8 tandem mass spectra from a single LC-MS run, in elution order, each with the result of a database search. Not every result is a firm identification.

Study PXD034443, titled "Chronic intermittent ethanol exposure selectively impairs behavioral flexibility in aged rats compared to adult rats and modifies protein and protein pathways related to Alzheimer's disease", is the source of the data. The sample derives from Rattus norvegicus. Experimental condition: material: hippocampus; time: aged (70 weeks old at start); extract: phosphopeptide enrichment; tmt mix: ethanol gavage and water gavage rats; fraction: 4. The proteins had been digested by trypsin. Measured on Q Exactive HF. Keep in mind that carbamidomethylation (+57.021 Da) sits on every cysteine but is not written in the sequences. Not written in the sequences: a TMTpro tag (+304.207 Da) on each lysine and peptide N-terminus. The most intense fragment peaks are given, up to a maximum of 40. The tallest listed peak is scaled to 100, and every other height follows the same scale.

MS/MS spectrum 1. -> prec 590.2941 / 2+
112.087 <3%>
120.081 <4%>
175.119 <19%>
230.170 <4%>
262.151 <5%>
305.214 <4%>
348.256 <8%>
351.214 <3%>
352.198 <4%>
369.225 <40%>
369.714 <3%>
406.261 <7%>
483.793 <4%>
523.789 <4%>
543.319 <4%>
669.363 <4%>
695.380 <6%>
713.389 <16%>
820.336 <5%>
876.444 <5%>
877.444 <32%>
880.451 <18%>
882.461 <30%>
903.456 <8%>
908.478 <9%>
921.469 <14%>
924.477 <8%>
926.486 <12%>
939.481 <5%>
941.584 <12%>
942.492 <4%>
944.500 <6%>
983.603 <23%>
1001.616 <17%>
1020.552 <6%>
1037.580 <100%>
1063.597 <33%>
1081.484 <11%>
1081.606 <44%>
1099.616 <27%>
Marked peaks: 175.119 y1 +R; 369.225 y3 +PP; 406.261 b1 +T; 543.319 b2 +H; 351.214 y3-H2O; 352.198 y3-NH3; 713.389 b4-H3PO4; 112.087 R-NH3 immonium; 305.214 cleaved tag
Proposed peptides:
#1 THTS(+79.97)PPR (highly likely, 95%)

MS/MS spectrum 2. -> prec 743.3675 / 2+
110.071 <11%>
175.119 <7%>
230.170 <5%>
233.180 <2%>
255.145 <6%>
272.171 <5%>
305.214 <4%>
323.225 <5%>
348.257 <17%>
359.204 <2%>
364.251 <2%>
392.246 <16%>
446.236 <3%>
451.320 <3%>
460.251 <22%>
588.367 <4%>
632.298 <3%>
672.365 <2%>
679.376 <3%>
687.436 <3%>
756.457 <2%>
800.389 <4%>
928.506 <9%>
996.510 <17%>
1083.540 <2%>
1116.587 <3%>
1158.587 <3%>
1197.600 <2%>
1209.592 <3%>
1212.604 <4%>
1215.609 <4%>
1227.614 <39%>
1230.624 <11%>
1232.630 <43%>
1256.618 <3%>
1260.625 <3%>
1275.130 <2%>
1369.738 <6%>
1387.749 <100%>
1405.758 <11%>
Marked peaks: 175.119 y1 +R; 272.171 y2 +P; 359.204 y3 +S; 460.251 y4 +T; 632.298 y6 +GD; 392.246 b1 +S; 588.367 b3 +PV; 687.436 b4 +V; 255.145 y2-NH3; 800.389 y8-H3PO4; 996.510 y10-H3PO4; 756.457 b5-H3PO4; 928.506 b7-H3PO4; 1116.587 b9-H3PO4; 364.251 a1; 305.214 cleaved tag
Proposed peptides:
#1 SPVVS(+79.97)GDTSPR (almost certain, 99%)

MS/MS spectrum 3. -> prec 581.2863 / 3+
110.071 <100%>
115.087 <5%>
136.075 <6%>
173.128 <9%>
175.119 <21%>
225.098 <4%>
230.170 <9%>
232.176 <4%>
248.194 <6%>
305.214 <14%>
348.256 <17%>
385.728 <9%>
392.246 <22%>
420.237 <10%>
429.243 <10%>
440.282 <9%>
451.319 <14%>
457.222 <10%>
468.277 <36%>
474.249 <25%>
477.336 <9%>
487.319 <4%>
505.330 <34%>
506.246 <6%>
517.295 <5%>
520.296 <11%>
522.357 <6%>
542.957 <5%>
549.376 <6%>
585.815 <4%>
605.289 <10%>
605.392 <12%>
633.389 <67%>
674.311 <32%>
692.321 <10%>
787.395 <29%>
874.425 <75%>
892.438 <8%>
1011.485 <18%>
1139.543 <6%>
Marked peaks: 175.119 y1 +R; 474.249 y4 +PAM; 605.289 y5 +M; 392.246 b1 +S; 505.330 b2 +I; 633.389 b3 +Q; 385.728 b4 2+ +H; 429.243 b5 2+ +S; 457.222 y4-NH3; 674.311 y6-H3PO4; 787.395 y7-H3PO4; 874.425 y8-H3PO4; 1011.485 y9-H3PO4; 506.246 y9-H3PO4 2+; 1139.543 y10-H3PO4; 487.319 b2-H2O; 420.237 b5-H2O 2+; 520.296 b7-H3PO4 2+; 585.815 b8-H3PO4 2+; 477.336 a2; 605.392 a3; 225.098 internal HS; 110.071 H immonium; 305.214 cleaved tag
Proposed peptides:
#1 SIQHSIS(+79.97)MPAMR (highly likely, 90%)
#2 SIQHS(+79.97)ISMPAMR (less likely, 10%)
These differ only in where the modification sits.

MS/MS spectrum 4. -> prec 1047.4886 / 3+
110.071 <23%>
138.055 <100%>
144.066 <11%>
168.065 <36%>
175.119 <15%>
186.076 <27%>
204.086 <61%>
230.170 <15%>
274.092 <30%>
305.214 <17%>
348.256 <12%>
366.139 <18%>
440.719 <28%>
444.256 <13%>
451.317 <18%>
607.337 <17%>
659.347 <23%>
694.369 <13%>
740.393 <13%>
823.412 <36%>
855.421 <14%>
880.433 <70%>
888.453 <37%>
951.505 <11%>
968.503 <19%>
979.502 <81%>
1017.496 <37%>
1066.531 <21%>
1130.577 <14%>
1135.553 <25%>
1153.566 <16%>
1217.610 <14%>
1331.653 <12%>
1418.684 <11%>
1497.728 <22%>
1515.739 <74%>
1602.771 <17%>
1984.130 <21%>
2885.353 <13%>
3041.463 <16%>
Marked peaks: 175.119 y1 +R; 607.337 b3 +SQS; 694.369 b4 +S; 823.412 b5 +E; 880.433 b6 +G; 979.502 b7 +V; 1066.531 b8 +S; 1153.566 b9 +S; 444.256 y4-H3PO4; 659.347 y6-H3PO4; 888.453 y8-H3PO4; 1017.496 y9-H3PO4; 1130.577 y10-H3PO4; 1217.610 y11-H3PO4; 1331.653 y12-H3PO4; 1418.684 y13-H3PO4; 1515.739 y14-H3PO4; 1602.771 y15-H3PO4; 1135.553 b9-H2O; 951.505 a7; 305.214 cleaved tag
Proposed peptides:
#1 SQSSEGVSSLSSSPSNSLETQSQS(+79.97)LSR (about even, 55%)
#2 SQSSEGVSSLSSSPSNSLETQSQSLS(+79.97)R (about even, 40%)
These differ only in where the modification sits.

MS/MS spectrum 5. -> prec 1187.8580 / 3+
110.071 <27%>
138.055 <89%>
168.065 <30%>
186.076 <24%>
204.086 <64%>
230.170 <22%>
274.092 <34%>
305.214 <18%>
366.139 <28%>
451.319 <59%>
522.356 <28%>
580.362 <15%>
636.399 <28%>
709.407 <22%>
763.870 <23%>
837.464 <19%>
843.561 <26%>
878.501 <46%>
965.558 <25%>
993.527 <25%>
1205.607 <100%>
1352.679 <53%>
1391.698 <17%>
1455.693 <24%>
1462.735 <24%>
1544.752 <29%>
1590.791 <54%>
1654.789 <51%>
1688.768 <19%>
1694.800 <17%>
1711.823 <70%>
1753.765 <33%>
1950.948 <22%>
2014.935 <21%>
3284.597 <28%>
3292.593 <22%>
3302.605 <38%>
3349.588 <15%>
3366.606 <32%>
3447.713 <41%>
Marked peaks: 451.319 y1 +K; 522.356 y2 +A; 636.399 y3 +N; 878.501 y5 +NQ; 993.527 y6 +D; 1205.607 y8 +PD; 1352.679 y9 +F; 1711.823 y12 +PFD; 1694.800 y12-NH3; 110.071 H immonium; 305.214 cleaved tag
Proposed peptides:
#1 M(+15.99)GQAGS(+79.97)TISNS(+79.97)HAQPFDFPDDNQNAK (less likely, 30%)
#2 M(+15.99)GQAGS(+79.97)TIS(+79.97)NSHAQPFDFPDDNQNAK (less likely, 25%)
#3 M(+15.99)GQAGS(+79.97)T(+79.97)ISNSHAQPFDFPDDNQNAK (less likely, 15%)
#4 M(+15.99)GQAGST(+79.97)ISNS(+79.97)HAQPFDFPDDNQNAK (less likely, 10%)
These differ only in where the modification sits.

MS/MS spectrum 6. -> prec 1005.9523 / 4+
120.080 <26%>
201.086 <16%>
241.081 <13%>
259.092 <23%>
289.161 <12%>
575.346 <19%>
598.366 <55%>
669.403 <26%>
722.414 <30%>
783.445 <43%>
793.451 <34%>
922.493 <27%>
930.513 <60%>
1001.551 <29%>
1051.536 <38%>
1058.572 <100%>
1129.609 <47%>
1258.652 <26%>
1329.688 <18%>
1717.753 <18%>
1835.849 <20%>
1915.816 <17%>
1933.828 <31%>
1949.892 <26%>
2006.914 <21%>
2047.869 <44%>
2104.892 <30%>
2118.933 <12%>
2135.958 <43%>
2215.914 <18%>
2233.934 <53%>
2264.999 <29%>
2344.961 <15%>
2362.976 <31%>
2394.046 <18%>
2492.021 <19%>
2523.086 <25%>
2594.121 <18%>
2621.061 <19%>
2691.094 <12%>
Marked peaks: 289.161 y2 +NR; 598.366 y5 +PVI; 669.403 y6 +A; 783.445 y7 +N; 930.513 y8 +F; 1001.551 y9 +A; 1058.572 y10 +G; 1129.609 y11 +A; 1258.652 y12 +E; 1329.688 y13 +A; 575.346 b3 +GVN; 722.414 b4 +F; 793.451 b5 +A; 922.493 b6 +E; 1051.536 b7 +E; 1717.753 b12; 1933.828 b14 +SE; 2047.869 b15 +N; 2104.892 b16 +G; 2233.934 b17 +E; 2362.976 b18 +E; 2492.021 b19 +E; 2621.061 b20 +E; 1835.849 b14-H3PO4; 1915.816 b14-H2O; 1949.892 b15-H3PO4; 2006.914 b16-H3PO4; 2135.958 b17-H3PO4; 2215.914 b17-H2O; 2264.999 b18-H3PO4; 2344.961 b18-H2O; 2394.046 b19-H3PO4; 2523.086 b20-H3PO4; 2594.121 b21-H3PO4; 201.086 internal AE; 241.081 internal EE-H2O; 259.092 internal EE; 120.080 F immonium
Proposed peptides:
#1 GVNFAEEPMRS(+79.97)DSENGEEEEAAEAGAFNAPVINR (more likely than not, 75%)
#2 GVNFAEEPMRSDS(+79.97)ENGEEEEAAEAGAFNAPVINR (less likely, 25%)
These differ only in where the modification sits.

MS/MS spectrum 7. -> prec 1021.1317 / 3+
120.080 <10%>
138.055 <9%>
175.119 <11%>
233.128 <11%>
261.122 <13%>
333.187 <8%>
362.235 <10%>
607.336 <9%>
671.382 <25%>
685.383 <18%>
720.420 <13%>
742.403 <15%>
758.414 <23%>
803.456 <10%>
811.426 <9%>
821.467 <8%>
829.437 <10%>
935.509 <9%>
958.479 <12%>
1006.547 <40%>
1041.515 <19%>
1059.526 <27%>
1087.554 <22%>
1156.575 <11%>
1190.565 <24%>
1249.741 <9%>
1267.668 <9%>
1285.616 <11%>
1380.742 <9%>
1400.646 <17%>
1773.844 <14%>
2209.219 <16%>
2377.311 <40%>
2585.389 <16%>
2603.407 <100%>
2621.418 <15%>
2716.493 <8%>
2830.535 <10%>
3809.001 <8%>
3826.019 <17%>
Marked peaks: 175.119 y1 +R; 333.187 y3 +SA; 671.382 y6 +PQL; 758.414 y7 +S; 1087.554 y10 +PTM; 362.235 b1 +G; 685.383 b4 +PPE; 742.403 b5 +G; 829.437 b6 +S; 958.479 b7 +E; 1059.526 b8 +T; 1190.565 b9 +M; 1156.575 y11-H3PO4; 1285.616 y12-H3PO4; 1400.646 y13-H3PO4; 1773.844 y16-H3PO4; 811.426 b6-H2O; 1041.515 b8-H2O; 233.128 internal PY-CO; 261.122 internal PY
Proposed peptides:
#1 GPPEGSETMPYIDES(+79.97)PTMSPQLSAR (almost certain, 99%)

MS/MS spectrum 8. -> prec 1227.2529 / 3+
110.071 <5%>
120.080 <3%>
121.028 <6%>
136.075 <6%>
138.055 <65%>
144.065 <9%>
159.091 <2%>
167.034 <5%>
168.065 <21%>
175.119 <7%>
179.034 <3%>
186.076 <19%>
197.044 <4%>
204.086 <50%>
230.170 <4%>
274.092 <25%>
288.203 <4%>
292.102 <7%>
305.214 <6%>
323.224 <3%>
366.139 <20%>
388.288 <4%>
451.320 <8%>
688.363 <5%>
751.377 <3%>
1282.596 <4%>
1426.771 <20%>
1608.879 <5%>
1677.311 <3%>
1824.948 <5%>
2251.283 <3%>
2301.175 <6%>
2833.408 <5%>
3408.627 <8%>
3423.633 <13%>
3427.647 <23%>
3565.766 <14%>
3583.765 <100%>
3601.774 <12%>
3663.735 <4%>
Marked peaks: 175.119 y1 +R; 288.203 y2 +L; 688.363 y6; 751.377 b4; 1282.596 b9; 120.080 F immonium; 305.214 cleaved tag
Proposed peptides:
#1 STEESLSEDVFTESELS(+79.97)PIREELPSSELR (less likely, 20%)
#2 STEESLSEDVFT(+79.97)ESELSPIREELPSSELR (less likely, 15%)
#3 STEESLSEDVFTES(+79.97)ELSPIREELPSSELR (less likely, 15%)
#4 STEES(+79.97)LSEDVFTESELSPIREELPSSELR (less likely, 5%)
These differ only in where the modification sits.